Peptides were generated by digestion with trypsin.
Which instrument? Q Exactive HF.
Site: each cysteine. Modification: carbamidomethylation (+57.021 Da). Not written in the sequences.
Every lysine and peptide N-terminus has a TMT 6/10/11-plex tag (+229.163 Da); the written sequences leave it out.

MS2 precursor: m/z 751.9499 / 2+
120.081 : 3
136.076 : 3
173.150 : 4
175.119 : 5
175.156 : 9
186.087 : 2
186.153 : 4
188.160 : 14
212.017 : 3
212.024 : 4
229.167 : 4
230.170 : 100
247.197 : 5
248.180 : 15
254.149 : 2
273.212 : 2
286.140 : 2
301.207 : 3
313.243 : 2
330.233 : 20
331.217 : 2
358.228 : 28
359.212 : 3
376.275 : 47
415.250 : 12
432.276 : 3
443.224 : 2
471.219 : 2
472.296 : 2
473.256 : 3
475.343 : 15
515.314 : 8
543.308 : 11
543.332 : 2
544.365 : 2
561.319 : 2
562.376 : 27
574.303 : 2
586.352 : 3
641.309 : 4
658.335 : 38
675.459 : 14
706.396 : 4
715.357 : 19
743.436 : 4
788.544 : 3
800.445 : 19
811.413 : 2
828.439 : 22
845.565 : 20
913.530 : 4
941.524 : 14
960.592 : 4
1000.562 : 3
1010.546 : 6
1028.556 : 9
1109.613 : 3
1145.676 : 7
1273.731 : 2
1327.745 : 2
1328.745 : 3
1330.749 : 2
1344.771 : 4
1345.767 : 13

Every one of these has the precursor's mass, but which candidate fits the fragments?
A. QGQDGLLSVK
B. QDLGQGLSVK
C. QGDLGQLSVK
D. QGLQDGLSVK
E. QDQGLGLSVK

A
Count the b and y ions that match: 16 for A, 10 for B, 10 for C, 10 for D and 12 for E.

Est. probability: 99%
Annotated peaks: 186.087 = int GQ | 230.170 = whole tag | 286.140 = int DGL | 330.233 = a(1) | 358.228 = b(1) | 376.275 = y(1) | 415.250 = b(2) | 475.343 = y(2) | 515.314 = a(3) | 543.308 = b(3) | 544.365 = y(3)-H2O | 562.376 = y(3) | 641.309 = b(4)-NH3 | 658.335 = b(4) | 675.459 = y(4) | 715.357 = b(5) | 743.436 = p-NH3++ | 788.544 = y(5) | 800.445 = a(6) | 811.413 = b(6)-NH3 | 828.439 = b(6) | 845.565 = y(6) | 913.530 = a(7) | 941.524 = b(7) | 960.592 = y(7) | 1000.562 = a(8) | 1010.546 = b(8)-H2O | 1028.556 = b(8) | 1109.613 = b(9)-H2O | 1145.676 = y(9)